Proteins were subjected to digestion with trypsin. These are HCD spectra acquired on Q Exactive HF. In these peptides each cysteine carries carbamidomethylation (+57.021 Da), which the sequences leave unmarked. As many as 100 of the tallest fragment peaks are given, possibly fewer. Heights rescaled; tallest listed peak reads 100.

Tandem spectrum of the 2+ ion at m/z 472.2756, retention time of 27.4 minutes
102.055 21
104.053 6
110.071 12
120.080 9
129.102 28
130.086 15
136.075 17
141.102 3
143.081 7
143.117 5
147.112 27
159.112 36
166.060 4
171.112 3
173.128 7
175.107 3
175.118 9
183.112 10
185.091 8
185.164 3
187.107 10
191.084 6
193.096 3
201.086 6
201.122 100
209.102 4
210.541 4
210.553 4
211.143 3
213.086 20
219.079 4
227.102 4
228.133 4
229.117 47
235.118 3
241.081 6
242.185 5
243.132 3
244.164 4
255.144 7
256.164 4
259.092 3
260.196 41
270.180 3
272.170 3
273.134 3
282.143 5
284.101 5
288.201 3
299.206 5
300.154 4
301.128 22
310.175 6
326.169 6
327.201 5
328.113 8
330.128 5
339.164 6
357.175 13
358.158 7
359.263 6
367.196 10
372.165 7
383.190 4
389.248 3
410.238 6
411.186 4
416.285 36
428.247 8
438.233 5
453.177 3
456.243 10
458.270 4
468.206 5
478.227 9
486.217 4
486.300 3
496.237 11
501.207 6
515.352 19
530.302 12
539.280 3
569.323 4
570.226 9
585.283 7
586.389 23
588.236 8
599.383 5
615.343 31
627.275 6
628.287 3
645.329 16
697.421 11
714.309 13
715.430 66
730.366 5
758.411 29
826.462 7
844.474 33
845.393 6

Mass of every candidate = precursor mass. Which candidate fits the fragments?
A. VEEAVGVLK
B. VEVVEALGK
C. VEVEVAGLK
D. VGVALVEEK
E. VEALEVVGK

Candidate A: VEEAVGVLK. Counting the matched b and y ions gives 11 for A, 4 for B, 6 for C, 4 for D and 5 for E.

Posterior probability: 0.99
Marked peaks: 102.055 imm E; 129.102 y1-H2O+; 130.086 y1-NH3+; 143.117 int(AV-CO); 147.112 y1+; 171.112 int(AV); 201.086 int(EA); 201.122 a2+; 228.133 int(AVG); 229.117 b2+; 241.081 int(EE-H2O); 242.185 y2-H2O+; 256.164 int(VGV); 259.092 int(EE); 260.196 y2+; 270.180 int(GVL); 282.143 int(EAV-H2O); 300.154 int(EAV); 327.201 int(AVGV); 330.128 int(EEA); 357.175 int(EAVG); 358.158 b3+; 359.263 y3+; 411.186 b4-H2O+; 416.285 y4+; 515.352 y5+; 585.283 b6+; 586.389 y6+; 697.421 y7-H2O+; 715.430 y7+; 826.462 y8-H2O+; 844.474 y8+